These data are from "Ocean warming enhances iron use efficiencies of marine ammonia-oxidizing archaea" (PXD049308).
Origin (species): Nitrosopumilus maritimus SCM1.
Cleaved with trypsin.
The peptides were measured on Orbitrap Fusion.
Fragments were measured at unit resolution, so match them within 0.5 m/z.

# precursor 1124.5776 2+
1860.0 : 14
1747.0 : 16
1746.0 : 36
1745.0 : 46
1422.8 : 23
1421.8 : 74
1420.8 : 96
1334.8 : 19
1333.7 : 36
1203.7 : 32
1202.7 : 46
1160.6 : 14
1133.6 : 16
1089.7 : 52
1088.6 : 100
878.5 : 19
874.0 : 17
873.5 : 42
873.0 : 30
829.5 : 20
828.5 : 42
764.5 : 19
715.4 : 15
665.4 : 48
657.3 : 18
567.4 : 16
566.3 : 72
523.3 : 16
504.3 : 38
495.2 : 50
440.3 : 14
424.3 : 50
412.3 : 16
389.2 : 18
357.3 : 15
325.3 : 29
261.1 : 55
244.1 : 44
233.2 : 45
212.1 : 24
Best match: FLQDPNISMNPLNVVAAYNK
Certainty: near certain
Lower-ranked matches: nothing close
Chemical formula: C101H158N26O30S
Monoisotopic mass: 2247.1358 Da
Mass error: +2.2 ppm
Backbone bonds with an ion: 13 of 19
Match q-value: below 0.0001
Protein match: Endonuclease GajA/Old nuclease/RecF-like AAA domain-containing protein (Nmar_1398, A9A3N2)
Position in protein: 500-519
Peak labels:
a2	233.2
y2 or b2	261.1
b3	389.2
y3	424.3
y4	495.2
b4	504.3
y5	566.3
y5 isotope	567.4
y6	665.4
b6	715.4
y7	764.5
b7	828.5
b7 isotope	829.5
y16^2	873.0
y8	878.5
y10	1088.6
y10 isotope	1089.7
b10	1160.6
y11	1202.7
y11 isotope	1203.7
y12	1333.7
y12 isotope	1334.8
y13	1420.8
y13 isotope	1421.8
y16	1745.0
y16 isotope	1746.0
y17	1860.0